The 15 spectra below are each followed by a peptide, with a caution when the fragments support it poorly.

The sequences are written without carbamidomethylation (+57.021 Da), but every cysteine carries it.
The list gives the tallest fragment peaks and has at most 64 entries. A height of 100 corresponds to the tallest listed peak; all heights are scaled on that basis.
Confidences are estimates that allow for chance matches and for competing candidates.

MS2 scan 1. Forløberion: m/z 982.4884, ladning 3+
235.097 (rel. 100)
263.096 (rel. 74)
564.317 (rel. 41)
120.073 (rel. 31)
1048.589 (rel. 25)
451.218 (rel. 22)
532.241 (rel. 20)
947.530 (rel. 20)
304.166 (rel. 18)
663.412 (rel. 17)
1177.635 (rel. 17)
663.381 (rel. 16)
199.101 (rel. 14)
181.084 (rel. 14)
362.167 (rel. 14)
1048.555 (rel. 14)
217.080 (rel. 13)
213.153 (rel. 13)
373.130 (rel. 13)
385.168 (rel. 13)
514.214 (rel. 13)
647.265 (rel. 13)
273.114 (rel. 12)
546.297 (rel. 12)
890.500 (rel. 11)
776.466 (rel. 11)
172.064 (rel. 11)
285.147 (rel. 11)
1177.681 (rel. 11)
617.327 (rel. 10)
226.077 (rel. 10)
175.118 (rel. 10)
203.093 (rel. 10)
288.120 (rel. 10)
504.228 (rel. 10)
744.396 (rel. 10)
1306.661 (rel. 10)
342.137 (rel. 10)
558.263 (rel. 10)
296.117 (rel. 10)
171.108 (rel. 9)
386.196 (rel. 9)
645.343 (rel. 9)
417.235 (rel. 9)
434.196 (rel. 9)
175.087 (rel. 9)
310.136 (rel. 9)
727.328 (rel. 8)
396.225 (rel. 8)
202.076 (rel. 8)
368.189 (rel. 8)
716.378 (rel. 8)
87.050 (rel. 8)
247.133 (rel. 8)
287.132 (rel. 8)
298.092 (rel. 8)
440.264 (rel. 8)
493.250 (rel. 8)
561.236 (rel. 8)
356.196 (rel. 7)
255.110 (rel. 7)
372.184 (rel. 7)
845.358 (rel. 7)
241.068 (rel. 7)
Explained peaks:
y1: 175.12
y2-NH3: 287.13
int. TEG: 288.12
y2: 304.17
b3: 362.17
y3-NH3: 434.20
int. PTEGF: 532.24
y4-H2O: 546.30
y4: 564.32
y5: 663.38
y6: 776.47
y7: 890.50
y8: 947.53
y9: 1048.59
y10: 1177.64
y11: 1306.66
Possible identities:
* DFVFDPTEGFLVASNEETGNLVLFER (90%)

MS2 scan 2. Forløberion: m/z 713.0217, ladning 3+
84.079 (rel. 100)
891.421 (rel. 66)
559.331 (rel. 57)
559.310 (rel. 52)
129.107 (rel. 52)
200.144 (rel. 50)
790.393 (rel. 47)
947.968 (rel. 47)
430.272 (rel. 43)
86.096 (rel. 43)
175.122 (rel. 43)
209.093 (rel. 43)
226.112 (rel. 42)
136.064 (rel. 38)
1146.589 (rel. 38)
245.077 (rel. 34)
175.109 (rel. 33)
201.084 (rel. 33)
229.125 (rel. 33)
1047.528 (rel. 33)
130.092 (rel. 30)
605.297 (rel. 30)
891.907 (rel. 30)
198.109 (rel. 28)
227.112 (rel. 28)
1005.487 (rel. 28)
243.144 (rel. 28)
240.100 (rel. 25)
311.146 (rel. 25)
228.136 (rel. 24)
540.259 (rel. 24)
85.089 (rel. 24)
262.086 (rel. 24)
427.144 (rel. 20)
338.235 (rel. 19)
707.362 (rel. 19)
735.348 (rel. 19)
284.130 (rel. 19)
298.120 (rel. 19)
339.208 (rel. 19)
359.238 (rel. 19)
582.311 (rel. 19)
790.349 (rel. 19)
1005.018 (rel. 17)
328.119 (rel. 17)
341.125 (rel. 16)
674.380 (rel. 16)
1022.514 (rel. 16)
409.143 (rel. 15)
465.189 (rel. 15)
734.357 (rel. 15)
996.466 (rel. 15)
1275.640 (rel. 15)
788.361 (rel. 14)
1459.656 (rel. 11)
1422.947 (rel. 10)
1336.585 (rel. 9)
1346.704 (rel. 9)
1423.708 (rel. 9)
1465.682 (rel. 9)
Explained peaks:
immonium K-NH3: 84.08
immonium L/I: 86.10
y1: 175.12
b2: 243.14
b3-NH3: 339.21
y3: 359.24
y4: 430.27
y5: 559.31
y10++: 582.31
y14++: 790.39
y16++: 891.42
y17++: 947.97
y18-NH3++: 996.47
y9-NH3: 1047.53
y10-NH3: 1146.59
y11-NH3: 1275.64
Possible identities:
* KNISDSEAEVSRFDEAIAR (90%)

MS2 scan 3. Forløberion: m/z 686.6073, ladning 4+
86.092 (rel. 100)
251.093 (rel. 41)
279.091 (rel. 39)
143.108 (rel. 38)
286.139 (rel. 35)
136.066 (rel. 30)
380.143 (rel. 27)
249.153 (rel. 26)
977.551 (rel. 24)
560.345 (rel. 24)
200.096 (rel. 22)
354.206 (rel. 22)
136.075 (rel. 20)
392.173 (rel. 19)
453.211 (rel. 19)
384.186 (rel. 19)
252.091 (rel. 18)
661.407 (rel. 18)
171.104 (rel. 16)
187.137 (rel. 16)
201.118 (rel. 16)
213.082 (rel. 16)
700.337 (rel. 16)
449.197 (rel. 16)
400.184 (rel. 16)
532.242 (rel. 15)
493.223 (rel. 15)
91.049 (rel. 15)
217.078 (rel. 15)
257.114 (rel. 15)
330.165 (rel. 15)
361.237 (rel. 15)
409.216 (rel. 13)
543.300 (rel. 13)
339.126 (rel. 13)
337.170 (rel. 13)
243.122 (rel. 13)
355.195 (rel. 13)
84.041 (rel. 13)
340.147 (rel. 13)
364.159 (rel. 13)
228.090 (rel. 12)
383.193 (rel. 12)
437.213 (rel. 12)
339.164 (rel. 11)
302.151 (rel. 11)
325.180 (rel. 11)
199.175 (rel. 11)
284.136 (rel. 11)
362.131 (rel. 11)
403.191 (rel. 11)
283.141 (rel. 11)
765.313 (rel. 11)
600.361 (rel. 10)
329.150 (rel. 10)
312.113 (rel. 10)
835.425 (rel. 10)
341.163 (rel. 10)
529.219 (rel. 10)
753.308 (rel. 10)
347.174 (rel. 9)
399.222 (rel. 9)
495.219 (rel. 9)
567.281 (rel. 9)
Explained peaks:
immonium Y: 136.08
b3: 286.14
b4: 449.20
y5: 560.35
Possible identities:
* GIDYLAQGTLYTDIIESGTATAQTIK (60%)

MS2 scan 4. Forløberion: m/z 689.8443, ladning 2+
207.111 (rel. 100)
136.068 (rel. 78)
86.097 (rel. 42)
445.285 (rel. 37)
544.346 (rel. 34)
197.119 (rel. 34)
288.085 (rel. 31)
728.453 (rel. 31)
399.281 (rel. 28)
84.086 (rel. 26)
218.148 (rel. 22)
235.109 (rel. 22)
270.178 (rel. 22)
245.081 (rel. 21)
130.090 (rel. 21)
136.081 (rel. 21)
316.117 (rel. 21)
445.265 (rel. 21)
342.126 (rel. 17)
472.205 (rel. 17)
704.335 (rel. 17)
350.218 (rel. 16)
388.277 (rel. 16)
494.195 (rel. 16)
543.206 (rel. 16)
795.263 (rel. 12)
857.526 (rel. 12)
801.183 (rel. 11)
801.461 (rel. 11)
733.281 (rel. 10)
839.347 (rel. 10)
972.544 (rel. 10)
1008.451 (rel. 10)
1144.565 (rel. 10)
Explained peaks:
immonium L/I: 86.10
a2: 207.11
y2: 218.15
b2: 235.11
int. GDD: 288.09
int. DEA: 316.12
y5: 445.29
y6: 544.35
y8: 728.45
y10: 972.54
y12: 1144.57
Possible identities:
* AYGDDEAIVGGIAK (90%)

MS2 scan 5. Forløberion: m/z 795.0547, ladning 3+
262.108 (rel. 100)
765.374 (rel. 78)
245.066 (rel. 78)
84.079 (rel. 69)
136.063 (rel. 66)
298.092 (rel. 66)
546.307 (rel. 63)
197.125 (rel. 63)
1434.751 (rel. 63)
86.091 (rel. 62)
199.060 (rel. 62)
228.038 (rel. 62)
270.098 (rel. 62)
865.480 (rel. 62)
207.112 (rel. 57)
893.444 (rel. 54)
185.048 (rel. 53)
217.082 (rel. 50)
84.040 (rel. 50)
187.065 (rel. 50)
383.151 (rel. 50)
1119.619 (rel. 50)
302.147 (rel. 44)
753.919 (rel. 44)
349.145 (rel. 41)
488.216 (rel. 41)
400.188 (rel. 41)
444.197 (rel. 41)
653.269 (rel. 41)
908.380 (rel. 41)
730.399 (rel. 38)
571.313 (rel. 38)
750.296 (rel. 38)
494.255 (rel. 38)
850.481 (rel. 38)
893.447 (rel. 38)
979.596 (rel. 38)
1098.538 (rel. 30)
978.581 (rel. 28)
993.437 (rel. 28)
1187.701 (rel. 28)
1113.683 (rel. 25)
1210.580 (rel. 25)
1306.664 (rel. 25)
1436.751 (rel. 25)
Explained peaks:
y2: 262.11
b6: 730.40
b7: 893.45
b9: 1119.62
b12: 1434.75
Possible identities:
* KPYRGQYILEGEIESAESANE (90%)

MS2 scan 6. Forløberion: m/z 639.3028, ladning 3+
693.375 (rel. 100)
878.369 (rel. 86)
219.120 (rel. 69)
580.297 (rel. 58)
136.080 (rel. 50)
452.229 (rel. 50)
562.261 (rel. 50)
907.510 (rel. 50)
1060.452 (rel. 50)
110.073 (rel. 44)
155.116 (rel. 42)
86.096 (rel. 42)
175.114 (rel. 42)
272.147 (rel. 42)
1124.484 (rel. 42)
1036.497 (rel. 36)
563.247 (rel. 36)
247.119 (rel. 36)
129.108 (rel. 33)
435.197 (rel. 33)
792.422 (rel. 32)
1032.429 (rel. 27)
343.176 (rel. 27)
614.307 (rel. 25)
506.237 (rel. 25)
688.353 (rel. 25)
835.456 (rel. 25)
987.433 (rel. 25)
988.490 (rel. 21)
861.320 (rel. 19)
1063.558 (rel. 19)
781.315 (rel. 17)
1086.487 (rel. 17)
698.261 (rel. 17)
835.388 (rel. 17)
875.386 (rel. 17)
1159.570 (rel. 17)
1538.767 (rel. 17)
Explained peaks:
immonium L/I: 86.10
a2: 219.12
y3-NH3: 435.20
y3: 452.23
int. YREG: 506.24
y4-NH3: 563.25
y5: 693.38
y6: 792.42
y13++: 835.39
y8: 1036.50
b9: 1124.48
Possible identities:
* M[+15.9949]VYREGQEDVIQYNR (90%)

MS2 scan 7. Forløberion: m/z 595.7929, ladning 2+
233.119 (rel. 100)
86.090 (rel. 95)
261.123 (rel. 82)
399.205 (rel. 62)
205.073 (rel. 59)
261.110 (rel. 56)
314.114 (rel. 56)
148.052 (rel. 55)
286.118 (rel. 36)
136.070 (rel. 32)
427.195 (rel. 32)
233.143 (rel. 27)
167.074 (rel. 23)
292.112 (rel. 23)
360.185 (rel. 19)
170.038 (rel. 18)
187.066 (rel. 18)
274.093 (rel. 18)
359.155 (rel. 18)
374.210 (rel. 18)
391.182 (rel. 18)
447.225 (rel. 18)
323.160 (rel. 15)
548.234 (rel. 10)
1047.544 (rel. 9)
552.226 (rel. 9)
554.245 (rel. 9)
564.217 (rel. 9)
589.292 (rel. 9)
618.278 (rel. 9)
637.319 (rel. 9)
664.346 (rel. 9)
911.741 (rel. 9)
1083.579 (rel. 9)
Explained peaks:
a3: 286.12
y3: 292.11
b3: 314.11
y4: 391.18
a4: 399.21
b4: 427.20
y5: 554.25
Possible identities:
* [-17.0265]-QMALLPYVSGE (99%)

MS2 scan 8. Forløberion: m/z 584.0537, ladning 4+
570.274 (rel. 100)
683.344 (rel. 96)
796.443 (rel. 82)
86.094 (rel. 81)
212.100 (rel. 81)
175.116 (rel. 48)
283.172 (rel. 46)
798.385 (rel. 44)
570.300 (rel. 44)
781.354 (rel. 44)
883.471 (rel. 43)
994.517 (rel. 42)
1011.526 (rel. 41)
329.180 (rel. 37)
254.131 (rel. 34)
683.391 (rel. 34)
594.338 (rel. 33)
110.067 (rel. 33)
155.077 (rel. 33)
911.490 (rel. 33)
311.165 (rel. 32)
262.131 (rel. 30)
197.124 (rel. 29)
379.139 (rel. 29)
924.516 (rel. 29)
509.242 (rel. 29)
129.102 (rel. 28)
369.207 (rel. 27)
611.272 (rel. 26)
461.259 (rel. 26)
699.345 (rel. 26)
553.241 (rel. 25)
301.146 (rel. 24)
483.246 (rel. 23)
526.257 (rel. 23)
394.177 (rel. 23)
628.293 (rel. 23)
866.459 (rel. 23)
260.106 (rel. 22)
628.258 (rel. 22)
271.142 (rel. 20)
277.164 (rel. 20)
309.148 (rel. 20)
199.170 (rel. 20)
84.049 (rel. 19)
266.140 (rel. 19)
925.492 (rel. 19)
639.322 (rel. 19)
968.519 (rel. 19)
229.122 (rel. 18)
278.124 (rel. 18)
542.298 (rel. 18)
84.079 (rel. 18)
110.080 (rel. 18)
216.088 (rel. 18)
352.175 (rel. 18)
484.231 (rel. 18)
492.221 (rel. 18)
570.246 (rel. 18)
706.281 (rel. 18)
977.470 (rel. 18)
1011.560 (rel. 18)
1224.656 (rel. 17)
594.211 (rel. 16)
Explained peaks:
immonium L/I: 86.09
y1: 175.12
int. SQL: 329.18
y3-NH3: 352.18
y4: 483.25
y5-NH3: 553.24
y5: 570.27
b7-NH3: 781.35
y7: 796.44
b7: 798.39
y8: 924.52
b9-H2O: 994.52
y9: 1011.53
y12: 1224.66
Possible identities:
* NNENRVALTPGGVSQLISNGHR (90%)

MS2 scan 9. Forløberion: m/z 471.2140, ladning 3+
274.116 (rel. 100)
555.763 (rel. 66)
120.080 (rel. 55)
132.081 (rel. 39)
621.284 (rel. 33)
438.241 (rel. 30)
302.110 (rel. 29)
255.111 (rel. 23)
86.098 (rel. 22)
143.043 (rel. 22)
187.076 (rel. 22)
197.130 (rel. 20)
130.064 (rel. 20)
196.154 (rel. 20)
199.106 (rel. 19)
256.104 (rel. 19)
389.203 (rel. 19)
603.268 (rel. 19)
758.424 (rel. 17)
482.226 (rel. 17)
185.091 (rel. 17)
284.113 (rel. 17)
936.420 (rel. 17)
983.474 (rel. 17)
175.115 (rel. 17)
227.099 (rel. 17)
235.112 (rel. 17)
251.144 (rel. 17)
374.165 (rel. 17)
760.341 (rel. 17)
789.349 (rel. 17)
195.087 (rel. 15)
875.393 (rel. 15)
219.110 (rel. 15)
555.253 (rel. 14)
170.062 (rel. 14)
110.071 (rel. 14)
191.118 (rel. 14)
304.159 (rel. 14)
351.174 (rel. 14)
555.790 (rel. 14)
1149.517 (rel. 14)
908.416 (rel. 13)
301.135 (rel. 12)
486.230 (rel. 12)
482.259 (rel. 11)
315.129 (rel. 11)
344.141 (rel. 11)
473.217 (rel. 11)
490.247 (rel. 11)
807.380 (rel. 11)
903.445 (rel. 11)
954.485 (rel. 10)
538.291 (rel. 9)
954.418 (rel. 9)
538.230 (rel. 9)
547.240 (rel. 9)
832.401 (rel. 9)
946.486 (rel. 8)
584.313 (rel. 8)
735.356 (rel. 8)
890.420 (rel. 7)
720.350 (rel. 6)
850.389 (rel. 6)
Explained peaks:
immonium F: 120.08
a2: 274.12
b2: 302.11
y2: 304.16
y3-NH3: 374.17
y6++: 389.20
y8-H2O++: 473.22
y8++: 482.23
y9-NH3++: 547.24
y9++: 555.76
y5-H2O: 603.27
y5: 621.28
y7-NH3: 875.39
Possible identities:
* DWFADRETSER (99%)

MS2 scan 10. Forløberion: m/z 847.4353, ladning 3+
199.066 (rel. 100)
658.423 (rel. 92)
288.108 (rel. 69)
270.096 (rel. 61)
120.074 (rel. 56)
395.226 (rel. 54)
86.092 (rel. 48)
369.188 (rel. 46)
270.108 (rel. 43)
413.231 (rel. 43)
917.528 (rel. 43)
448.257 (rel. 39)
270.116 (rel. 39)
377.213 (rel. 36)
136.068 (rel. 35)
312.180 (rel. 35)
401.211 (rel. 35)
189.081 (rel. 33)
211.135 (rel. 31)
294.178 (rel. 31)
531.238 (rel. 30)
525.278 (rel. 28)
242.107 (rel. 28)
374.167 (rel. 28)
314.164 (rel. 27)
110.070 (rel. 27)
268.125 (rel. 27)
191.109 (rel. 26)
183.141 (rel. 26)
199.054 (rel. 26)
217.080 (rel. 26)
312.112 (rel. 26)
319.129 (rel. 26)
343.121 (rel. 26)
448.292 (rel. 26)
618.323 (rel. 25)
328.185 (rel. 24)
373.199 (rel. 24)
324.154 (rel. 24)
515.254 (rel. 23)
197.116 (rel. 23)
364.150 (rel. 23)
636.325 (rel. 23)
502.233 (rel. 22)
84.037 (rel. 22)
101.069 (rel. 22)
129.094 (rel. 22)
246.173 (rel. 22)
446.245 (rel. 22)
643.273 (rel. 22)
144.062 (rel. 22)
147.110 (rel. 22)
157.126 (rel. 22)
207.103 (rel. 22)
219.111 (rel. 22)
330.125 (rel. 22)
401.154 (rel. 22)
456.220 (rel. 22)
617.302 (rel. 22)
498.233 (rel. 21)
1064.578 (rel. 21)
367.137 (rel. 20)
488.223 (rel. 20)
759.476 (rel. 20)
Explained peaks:
y1: 147.11
b2: 217.08
b3-H2O: 270.11
b4: 401.21
y6: 658.42
y9: 917.53
y10: 1064.58
Possible identities:
* DTAIVSFNGIEEAEFASTPLTTVK (90%)

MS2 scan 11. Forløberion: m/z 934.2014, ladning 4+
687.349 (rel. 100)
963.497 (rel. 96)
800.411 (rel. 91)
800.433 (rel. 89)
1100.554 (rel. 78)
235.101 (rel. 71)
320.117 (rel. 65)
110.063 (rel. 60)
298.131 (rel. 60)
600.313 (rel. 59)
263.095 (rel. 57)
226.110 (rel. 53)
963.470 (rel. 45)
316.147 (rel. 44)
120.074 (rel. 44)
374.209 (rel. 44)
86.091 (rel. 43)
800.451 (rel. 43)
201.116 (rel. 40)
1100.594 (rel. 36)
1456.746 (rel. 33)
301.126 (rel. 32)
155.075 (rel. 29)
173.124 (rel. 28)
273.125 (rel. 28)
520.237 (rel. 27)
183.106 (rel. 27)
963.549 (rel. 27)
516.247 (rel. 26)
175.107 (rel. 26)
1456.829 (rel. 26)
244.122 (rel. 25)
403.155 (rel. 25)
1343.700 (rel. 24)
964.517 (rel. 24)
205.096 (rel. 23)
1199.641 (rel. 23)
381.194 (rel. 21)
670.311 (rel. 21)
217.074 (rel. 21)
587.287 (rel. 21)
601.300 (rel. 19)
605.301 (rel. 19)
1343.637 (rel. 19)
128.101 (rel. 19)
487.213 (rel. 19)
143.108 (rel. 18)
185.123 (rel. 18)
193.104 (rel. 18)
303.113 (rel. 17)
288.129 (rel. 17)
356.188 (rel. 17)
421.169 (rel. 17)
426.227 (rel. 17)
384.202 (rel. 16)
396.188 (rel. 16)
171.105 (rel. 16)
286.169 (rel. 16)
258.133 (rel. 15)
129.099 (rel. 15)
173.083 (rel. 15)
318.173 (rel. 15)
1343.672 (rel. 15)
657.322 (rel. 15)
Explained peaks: no assignments
Possible identities: unassigned

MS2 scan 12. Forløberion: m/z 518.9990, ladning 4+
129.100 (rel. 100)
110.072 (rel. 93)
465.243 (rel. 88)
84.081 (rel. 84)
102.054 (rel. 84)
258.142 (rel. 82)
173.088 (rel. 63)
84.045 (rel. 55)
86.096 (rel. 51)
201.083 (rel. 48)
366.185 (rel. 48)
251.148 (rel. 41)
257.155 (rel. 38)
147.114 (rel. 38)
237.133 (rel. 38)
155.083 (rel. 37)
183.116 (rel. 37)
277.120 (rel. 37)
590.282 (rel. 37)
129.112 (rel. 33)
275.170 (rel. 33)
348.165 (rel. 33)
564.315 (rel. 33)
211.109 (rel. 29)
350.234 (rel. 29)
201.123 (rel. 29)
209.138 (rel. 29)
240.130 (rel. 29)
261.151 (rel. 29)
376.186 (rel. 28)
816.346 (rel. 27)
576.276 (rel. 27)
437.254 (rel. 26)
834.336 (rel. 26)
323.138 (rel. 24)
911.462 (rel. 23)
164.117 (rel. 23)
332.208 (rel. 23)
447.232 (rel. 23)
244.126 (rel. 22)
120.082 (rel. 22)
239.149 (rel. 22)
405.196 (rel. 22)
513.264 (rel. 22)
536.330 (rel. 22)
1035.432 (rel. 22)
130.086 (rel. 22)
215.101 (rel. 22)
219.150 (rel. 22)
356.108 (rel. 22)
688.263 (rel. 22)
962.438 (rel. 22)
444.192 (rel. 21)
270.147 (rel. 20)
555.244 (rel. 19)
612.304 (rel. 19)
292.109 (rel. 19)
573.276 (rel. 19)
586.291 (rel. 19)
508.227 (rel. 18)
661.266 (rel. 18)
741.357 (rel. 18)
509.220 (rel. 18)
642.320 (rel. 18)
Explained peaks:
immonium E-H2O: 84.05
immonium K-NH3: 84.08
immonium L/I: 86.10
immonium E: 102.05
immonium H: 110.07
immonium F: 120.08
y1-H2O: 129.10
y1-NH3: 130.09
y1: 147.11
a2: 173.09
b2: 201.08
y2-NH3: 258.14
y2: 275.17
int. VFE: 376.19
b8-H2O++: 447.23
int. VDLH: 465.24
y9-H2O++: 508.23
y5: 590.28
y6-NH3: 688.26
y7-H2O: 816.35
y7: 834.34
b8: 911.46
y8: 962.44
Possible identities:
* AEVDLHVFEAKEDEADQK (90%)

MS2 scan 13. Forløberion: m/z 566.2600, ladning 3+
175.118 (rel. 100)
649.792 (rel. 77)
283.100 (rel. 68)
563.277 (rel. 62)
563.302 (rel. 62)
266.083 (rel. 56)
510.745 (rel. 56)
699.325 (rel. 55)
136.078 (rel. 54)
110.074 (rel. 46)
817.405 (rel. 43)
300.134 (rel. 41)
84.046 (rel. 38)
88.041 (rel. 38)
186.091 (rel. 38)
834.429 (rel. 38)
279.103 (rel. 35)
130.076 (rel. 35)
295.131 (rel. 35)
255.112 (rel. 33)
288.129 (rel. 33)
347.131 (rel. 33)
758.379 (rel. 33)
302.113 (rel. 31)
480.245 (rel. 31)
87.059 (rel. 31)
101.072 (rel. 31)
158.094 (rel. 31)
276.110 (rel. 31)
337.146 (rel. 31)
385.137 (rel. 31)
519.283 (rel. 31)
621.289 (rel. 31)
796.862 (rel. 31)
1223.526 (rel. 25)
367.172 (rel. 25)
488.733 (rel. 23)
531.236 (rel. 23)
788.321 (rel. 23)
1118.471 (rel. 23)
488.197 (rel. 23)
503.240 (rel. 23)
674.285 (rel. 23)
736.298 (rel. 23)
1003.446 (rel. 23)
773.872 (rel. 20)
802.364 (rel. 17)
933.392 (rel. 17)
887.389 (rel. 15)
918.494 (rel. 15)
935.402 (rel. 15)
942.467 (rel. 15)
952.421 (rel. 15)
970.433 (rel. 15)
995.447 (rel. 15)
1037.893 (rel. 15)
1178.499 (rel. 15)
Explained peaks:
immonium Q: 101.07
y2-NH3++: 130.08
immonium Y: 136.08
y1-NH3: 158.09
y1: 175.12
b3-NH3: 283.10
b3: 300.13
y8++: 510.75
y4: 563.30
y10++: 649.79
y11++: 699.33
y6-NH3: 817.41
y6: 834.43
y8-NH3: 1003.45
y9-NH3: 1118.47
Possible identities:
* NGQVYDADRDTWTR (90%)

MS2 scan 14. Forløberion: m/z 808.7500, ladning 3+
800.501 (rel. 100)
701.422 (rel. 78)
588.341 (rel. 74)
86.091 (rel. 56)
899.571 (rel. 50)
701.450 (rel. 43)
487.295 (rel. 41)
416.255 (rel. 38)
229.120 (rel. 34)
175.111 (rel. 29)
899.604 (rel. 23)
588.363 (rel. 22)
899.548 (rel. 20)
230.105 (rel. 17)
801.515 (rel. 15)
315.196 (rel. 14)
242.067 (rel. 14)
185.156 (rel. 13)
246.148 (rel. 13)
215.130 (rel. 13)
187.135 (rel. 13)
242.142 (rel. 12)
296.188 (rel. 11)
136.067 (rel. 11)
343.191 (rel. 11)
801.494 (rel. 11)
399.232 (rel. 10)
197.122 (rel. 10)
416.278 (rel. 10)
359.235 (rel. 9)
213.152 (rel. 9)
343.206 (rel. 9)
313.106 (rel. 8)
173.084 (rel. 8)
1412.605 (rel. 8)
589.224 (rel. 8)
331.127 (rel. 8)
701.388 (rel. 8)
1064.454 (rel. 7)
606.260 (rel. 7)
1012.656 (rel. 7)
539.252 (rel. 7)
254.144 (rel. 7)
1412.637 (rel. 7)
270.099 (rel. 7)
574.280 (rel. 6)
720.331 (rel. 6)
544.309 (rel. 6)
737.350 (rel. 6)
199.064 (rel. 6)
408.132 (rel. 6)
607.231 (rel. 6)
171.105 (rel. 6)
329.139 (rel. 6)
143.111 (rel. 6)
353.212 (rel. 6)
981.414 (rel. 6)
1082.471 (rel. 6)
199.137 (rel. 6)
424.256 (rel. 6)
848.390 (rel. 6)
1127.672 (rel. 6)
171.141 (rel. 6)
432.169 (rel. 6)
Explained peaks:
int. DI: 229.12
y3: 359.24
y4-NH3: 399.23
y4: 416.26
y5: 487.30
b6: 574.28
y6: 588.34
y7: 701.42
b7-NH3: 720.33
b7: 737.35
y8: 800.50
b8-H2O: 848.39
y9: 899.57
b9: 981.41
y10: 1012.66
b10-H2O: 1064.45
b10: 1082.47
y11: 1127.67
b14: 1412.61
Possible identities:
* ITGTSNYEDTAGSDIVVITAGIAR (99%)

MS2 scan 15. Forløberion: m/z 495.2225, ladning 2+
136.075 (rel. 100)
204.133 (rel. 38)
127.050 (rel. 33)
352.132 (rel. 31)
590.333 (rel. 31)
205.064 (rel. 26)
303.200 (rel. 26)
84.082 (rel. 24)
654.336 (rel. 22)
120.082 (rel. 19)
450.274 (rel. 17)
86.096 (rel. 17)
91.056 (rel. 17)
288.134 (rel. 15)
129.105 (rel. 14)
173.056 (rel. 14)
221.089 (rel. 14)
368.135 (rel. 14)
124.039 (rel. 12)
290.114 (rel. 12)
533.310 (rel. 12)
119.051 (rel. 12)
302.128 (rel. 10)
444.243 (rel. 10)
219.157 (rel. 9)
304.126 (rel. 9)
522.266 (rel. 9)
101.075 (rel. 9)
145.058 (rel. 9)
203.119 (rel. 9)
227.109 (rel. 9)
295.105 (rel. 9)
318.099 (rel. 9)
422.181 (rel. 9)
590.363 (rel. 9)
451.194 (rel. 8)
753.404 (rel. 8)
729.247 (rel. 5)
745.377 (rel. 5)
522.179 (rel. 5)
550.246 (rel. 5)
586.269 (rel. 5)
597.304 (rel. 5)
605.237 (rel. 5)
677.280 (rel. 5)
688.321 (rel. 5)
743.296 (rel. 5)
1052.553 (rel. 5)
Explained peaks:
immonium K-NH3: 84.08
immonium F: 120.08
immonium Y: 136.08
a2: 145.06
b2: 173.06
y2: 204.13
y3: 303.20
int. GM[+15.9949]F: 352.13
y4: 450.27
y5-CH4SO: 533.31
y6-CH4SO: 590.33
y5: 597.30
y6: 654.34
Possible identities:
* GDYGM[+15.9949]FVGK (99%)

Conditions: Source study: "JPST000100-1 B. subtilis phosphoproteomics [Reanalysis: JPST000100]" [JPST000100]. The sample was prepared from Bacillus subtilis. Experimental condition: extract: phosphopeptide enrichment. Proteolysis was carried out with trypsin. The mass spectrometer was TripleTOF 5600.